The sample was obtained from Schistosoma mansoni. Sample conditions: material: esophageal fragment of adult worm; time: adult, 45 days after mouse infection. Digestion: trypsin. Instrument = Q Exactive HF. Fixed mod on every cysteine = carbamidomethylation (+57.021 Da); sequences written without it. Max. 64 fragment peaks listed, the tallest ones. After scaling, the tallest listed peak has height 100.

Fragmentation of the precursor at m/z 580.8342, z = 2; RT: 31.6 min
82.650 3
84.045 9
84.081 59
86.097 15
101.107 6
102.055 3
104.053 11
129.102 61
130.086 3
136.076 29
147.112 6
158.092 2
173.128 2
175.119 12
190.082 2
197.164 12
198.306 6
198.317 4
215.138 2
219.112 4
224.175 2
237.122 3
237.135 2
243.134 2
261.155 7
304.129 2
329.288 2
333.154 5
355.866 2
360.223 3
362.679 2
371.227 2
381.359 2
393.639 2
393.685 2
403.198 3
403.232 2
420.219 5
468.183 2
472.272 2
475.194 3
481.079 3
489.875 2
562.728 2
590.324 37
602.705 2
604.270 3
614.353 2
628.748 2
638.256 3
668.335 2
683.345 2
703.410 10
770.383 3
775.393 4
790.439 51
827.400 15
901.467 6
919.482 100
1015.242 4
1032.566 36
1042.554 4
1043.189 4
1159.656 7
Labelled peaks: 84.045 [imm E-H2O]; 84.081 [imm K-NH3]; 86.097 [imm L/I]; 101.107 [a1]; 102.055 [imm E]; 158.092 [y1-NH3]; 175.119 [y1]; 215.138 [int IE-CO]; 224.175 [b2-H2O]; 243.134 [int IE]; 371.227 [b3]; 420.219 [y4]; 590.324 [y6]; 703.410 [y7]; 790.439 [y8]; 901.467 [y9-H2O]; 919.482 [y9]; 1032.566 [y10]
Match: KIESIGIGSTR
How sure: very high
PTMs: none
Elemental formula: C49H89N15O17
Monoisotopic mass: 1159.6561 Da
Mass error: -1.9 ppm
Intensity explained: 59%
Bond coverage: 7 of 10
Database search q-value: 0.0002
Protein match: B41 domain-containing protein (A0A3Q0KHF0)
Position in protein: 1027-1037
Species: Schistosoma mansoni
Measured neutral mass: 1159.654 Da